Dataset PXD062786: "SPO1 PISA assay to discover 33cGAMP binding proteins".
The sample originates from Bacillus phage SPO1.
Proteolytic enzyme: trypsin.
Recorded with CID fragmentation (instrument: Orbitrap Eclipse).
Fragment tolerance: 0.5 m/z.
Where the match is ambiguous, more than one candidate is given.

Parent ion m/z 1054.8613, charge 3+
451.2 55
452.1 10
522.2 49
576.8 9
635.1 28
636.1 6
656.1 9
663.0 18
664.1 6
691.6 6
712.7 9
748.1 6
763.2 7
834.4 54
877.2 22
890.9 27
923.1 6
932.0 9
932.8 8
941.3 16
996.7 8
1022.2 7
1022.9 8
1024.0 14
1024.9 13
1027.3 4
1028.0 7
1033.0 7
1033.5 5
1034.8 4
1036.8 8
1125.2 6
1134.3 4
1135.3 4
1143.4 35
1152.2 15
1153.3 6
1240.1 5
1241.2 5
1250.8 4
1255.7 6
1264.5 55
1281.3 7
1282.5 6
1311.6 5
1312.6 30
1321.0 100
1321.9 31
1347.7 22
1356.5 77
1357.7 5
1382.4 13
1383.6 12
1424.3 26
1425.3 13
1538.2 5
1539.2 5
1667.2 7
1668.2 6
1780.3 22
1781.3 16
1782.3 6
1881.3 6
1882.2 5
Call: (tmtpro)-NDEPYTTDAINEITEQM(ox)NQLAK(tmtpro) [firm, 99%]
Elemental formula: C122[13C]14H218N30[15N]4O49S
Theoretical neutral mass: 3161.5684 Da
Precursor mass error: -2.0 ppm
Bond coverage: 15 of 21
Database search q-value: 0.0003
Measured neutral mass: 3161.562 Da
Order not shown by the fragments: N1-E3, P4-Y5, N11-E12, Q16-M17
Peak assignments:
451.2: y_1+
522.2: y_2+
635.1: y_3+
763.2: y_4+
877.2: y_5+
1152.2: y_7+
576.8: y_7++
1281.3: y_8+
1382.4: y_9+
691.6: y_9++
748.1: y_10++
663.0: b_3+
923.1: b_5+
1125.2: b_7+
1240.1: b_8+
656.1: b_9++
1424.3: b_10+
712.7: b_10++
834.4: b_12++
890.9: b_13++
941.3: b_14++
1143.4: b_17++
1264.5: b_19++
1321.0: b_20++
1356.5: b_21++
932.0: b_14-H2O++
996.7: b_15-H2O++
1347.7: b_21-H2O++ or b_21-NH3++
452.1: y_1+ 13C
636.1: y_3+ 13C
664.1: b_3+ 13C
1153.3: y_7+ 13C
1241.2: b_8+ 13C
1282.5: y_8+ 13C
1425.3: b_10+ 13C